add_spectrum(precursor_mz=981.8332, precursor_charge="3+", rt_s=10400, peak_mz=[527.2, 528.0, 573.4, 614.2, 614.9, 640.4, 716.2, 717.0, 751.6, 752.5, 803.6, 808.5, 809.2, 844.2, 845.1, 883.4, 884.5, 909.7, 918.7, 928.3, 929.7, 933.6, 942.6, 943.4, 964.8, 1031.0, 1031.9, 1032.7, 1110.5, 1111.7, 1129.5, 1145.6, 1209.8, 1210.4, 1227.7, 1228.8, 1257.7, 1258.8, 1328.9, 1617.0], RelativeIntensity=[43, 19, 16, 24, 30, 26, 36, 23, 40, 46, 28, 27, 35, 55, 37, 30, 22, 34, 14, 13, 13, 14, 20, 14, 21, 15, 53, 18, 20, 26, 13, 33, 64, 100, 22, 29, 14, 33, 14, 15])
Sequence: (+229.16)-VNGNQSIEGVFGAIAFNLDQLGNHAE (90%)
Modifications: a TMT 6/10/11-plex tag on the N-terminus
Formula: C126[13C]4H200N35[15N]O42
Theoretical neutral mass: 2942.4725 Da
Precursor error: +1.8 ppm
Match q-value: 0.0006
From protein: Adenylate kinase 2 (PAPYR_5183, A0ABQ8UI60)
Protein positions: 380-405
Organism: Paratrimastix pyriformis
Precursor neutral mass: 2942.478 Da
Order not fixed by the main ion series: V1-I7, E8-V10, F11-I14, N17-L18, D19-Q20, G22-E26
Peaks accounted for:
m/z 844.2: b15(2+)
m/z 527.2: y5
m/z 883.4: y8
m/z 1228.8: b22-18(2+)
m/z 808.5: b14(2+)
m/z 640.4: y6
m/z 1111.7: b9-17
m/z 1227.7: b10
m/z 1110.5: y10
m/z 942.6: b7
m/z 528.0: y5 isotope
m/z 1031.0: b18(2+)
m/z 1257.7: y11
m/z 943.4: b7 isotope

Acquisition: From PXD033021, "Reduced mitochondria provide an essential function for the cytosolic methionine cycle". This one is from Paratrimastix pyriformis. The sample: material: cells; tmt channels: differential centrifugation subcellular fractions (LOPIT). Enzyme: trypsin. These are CID spectra acquired on Orbitrap Fusion. Fragment masses are of low resolution, good to about 0.5 m/z.